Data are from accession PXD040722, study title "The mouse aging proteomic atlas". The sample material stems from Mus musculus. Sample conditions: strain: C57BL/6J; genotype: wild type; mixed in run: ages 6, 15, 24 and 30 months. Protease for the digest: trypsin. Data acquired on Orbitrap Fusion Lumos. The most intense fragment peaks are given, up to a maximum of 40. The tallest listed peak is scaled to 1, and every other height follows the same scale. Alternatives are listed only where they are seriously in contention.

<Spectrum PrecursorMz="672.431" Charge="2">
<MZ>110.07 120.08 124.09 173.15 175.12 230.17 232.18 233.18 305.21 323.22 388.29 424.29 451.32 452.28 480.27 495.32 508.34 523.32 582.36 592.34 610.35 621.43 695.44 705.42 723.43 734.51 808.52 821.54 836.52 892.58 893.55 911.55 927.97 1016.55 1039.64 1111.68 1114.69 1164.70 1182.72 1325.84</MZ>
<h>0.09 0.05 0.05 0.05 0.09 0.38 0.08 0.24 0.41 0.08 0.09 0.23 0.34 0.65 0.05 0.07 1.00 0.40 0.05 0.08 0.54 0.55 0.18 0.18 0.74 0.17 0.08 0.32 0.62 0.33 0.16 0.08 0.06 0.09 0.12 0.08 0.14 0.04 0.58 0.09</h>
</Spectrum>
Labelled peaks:
y(1) +K(+304.21)	451.32
y(2) +G	508.34
y(3) +I	621.43
y(4) +L	734.51
y(5) +S	821.54
y(6) +A	892.58
b(1) +(+304.21)-F	452.28
b(2) +A	523.32
b(3) +S	610.35
b(4) +L	723.43
b(5) +I	836.52
b(6) +G	893.55
b(3)-H2O	592.34
b(4)-H2O	705.42
a(1)	424.29
a(2)	495.32
a(3)	582.36
a(4)	695.44
a(5)	808.52
immonium F	120.08
cleaved tag	305.21
Shortlist: {"(+304.21)-FASLIGK(+304.21)": 0.99}
Formula: C51[13C]14H108N10[15N]4O15; Explained intensity: 74%; Backbone bonds with an ion: 6 of 6; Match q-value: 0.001; Species: Mus musculus; Neutral mass: 1342.847 Da; Residues whose order the peaks leave open: none